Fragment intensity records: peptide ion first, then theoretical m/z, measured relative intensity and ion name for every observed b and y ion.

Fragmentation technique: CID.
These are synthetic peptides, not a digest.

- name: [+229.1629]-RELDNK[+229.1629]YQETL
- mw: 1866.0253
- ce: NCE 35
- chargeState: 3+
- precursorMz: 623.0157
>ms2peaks
233.15, 4 (y2)
258.16, 9 (b2++)
314.70, 5 (b3++)
372.22, 100 (b4++)
386.27, 2 (b1)
429.24, 4 (b5++)
490.25, 2 (y4)
515.31, 1 (b2)
607.87, 28 (b6++)
628.40, 2 (b3)
689.40, 15 (b7++)
741.39, 3 (y10++)
743.42, 8 (b4)
753.43, 21 (b8++)
817.95, 24 (b9++)
857.47, 23 (b5)
868.47, 6 (b10++)
1010.57, 3 (y6)
1124.61, 24 (y7)
1352.73, 1 (y9)

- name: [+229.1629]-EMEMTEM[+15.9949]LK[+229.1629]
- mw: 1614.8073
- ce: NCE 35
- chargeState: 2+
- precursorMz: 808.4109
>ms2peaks
359.21, 33 (b1)
376.28, 33 (y1)
490.25, 33 (b2)
619.30, 100 (b3)
636.40, 33 (y3)
750.34, 67 (b4)
851.38, 33 (b5)
980.43, 67 (b6)
997.53, 67 (y6)
1240.55, 33 (b8)
1257.61, 33 (y8)

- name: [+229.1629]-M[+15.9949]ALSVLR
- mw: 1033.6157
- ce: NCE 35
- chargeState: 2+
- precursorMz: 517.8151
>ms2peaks
175.12, 71 (y1)
288.20, 23 (y2)
377.21, 29 (b1)
387.27, 10 (y3)
448.24, 16 (b2)
474.30, 26 (y4)
561.33, 16 (b3)
587.39, 19 (y5)
648.36, 19 (b4)
658.42, 55 (y6)
747.43, 94 (b5)
860.51, 100 (b6)

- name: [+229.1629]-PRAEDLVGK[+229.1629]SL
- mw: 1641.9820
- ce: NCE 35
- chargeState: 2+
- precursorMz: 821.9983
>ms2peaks
483.32, 4 (b2)
554.36, 2 (b3)
576.39, 4 (y3)
633.41, 17 (y4)
683.40, 13 (b4)
712.93, 34 (b9++)
732.48, 10 (y5)
756.45, 35 (b10++)
798.43, 100 (b5)
845.57, 86 (y6)
911.51, 5 (b6)
960.59, 12 (y7)
1010.58, 8 (b7)
1067.60, 3 (b8)
1089.64, 2 (y8)
1160.67, 7 (y9)

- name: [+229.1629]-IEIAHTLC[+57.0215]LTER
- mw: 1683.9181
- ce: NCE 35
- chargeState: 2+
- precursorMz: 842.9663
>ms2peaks
304.16, 1 (y2)
343.25, 31 (b1)
405.21, 5 (y3)
447.77, 3 (b6++)
472.30, 81 (b2)
504.31, 9 (b7++)
515.26, 9 (y8++)
518.29, 9 (y4)
584.32, 22 (b8++)
585.38, 51 (b3)
640.87, 5 (b9++)
656.42, 60 (b4)
671.84, 8 (y11++)
678.32, 19 (y5)
691.39, 13 (b10++)
755.91, 12 (b11++)
791.41, 28 (y6)
793.48, 98 (b5)
892.46, 34 (y7)
894.52, 27 (b6)
1007.61, 12 (b7)
1029.51, 69 (y8)
1100.55, 100 (y9)
1167.64, 2 (b8)
1213.64, 52 (y10)
1280.72, 9 (b9)
1342.68, 42 (y11)
1381.77, 2 (b10)
1510.81, 19 (b11)

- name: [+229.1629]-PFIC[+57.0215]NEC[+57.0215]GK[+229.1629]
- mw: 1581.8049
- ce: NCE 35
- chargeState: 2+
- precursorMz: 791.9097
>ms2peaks
376.28, 19 (y1)
433.30, 16 (y2)
474.29, 58 (b2)
498.73, 1 (y6++)
587.38, 50 (b3)
593.33, 49 (y3)
722.37, 22 (y4)
747.41, 30 (b4)
836.41, 40 (y5)
861.45, 18 (b5)
990.49, 36 (b6)
996.44, 100 (y6)
1109.53, 47 (y7)
1150.52, 11 (b7)
1207.54, 11 (b8)
1256.60, 14 (y8)

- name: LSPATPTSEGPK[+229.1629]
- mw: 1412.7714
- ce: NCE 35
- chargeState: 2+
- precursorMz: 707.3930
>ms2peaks
369.21, 1 (b4)
376.28, 1 (y1)
470.26, 7 (b5)
473.33, 6 (y2)
523.29, 5 (y8++)
530.35, 10 (y3)
607.33, 100 (y10++)
650.85, 4 (y11++)
659.39, 4 (y4)
746.42, 2 (y5)
755.39, 1 (b8)
884.44, 4 (b9)
941.46, 2 (b10)
944.53, 38 (y7)
1045.57, 4 (y8)

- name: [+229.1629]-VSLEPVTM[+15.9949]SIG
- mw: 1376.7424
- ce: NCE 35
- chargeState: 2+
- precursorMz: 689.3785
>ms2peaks
329.24, 6 (b1)
524.24, 12 (y5)
529.35, 6 (b3)
658.40, 100 (b4)
720.36, 56 (y7)
854.52, 50 (b6)
955.57, 25 (b7)
1049.52, 6 (y10)
1102.60, 12 (b8)